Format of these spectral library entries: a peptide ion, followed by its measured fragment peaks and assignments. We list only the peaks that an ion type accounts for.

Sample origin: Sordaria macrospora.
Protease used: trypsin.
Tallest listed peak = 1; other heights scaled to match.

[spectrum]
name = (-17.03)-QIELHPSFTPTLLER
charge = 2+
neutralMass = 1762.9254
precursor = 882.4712
	(175.119, 0.06) y1
	(197.129, 0.01) a2
	(223.155, 0.04) LH-CO internal
	(225.123, 0.03) b2
	(235.119, 0.04) HP internal
	(251.150, 0.03) LH internal
	(354.166, 0.09) b3
	(417.245, 0.01) y3
	(439.256, 0.02) a4
	(467.249, 0.01) b4
	(576.314, 0.30) a5
	(580.815, 0.01) y10++
	(604.308, 0.33) b5
	(640.342, 0.03) y11-H2O++
	(649.348, 0.02) y11++
	(701.361, 0.01) b6
	(728.428, 0.08) y6
	(829.481, 0.04) y7
	(935.461, 0.02) b8
	(976.544, 0.04) y8
	(1036.502, 0.01) b9
	(1063.576, 0.08) y9
	(1142.619, 0.04) y10-H2O
	(1160.631, 1.00) y10
	(1297.683, 0.05) y11
Match confidence: secure

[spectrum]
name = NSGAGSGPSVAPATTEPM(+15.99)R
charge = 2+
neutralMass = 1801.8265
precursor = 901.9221
	(175.118, 0.03) y1
	(202.082, 0.16) b2
	(216.097, 0.03) SGA internal
	(241.092, 0.02) b3-H2O
	(259.103, 0.18) b3
	(273.121, 0.02) SGAG internal
	(330.139, 0.07) b4
	(355.206, 0.10) y3-CH4SO
	(370.133, 0.04) b5-NH3
	(387.162, 0.03) b5
	(419.206, 0.18) y3
	(456.183, 0.04) b6-H2O
	(457.165, 0.02) b6-NH3
	(474.189, 0.03) b6
	(513.202, 0.11) b7-H2O
	(514.190, 0.05) b7-NH3
	(531.218, 0.03) b7
	(548.248, 0.06) y4
	(649.296, 0.04) y5
	(750.339, 0.08) y6
	(796.346, 0.08) b10-H2O
	(814.371, 0.04) b10
	(854.436, 0.69) y8-CH4SO
	(867.387, 0.09) b11-H2O
	(885.400, 0.04) b11
	(918.435, 1.00) y8
	(925.471, 0.45) y9-CH4SO
	(989.472, 0.78) y9
	(1024.538, 0.11) y10-CH4SO
	(1088.530, 0.12) y10
	(1175.582, 0.04) y11
	(1208.631, 0.35) y12-CH4SO
	(1265.639, 0.30) y13-CH4SO
	(1272.628, 0.42) y12
	(1329.649, 0.37) y13
	(1473.688, 0.15) y15
Match confidence: secure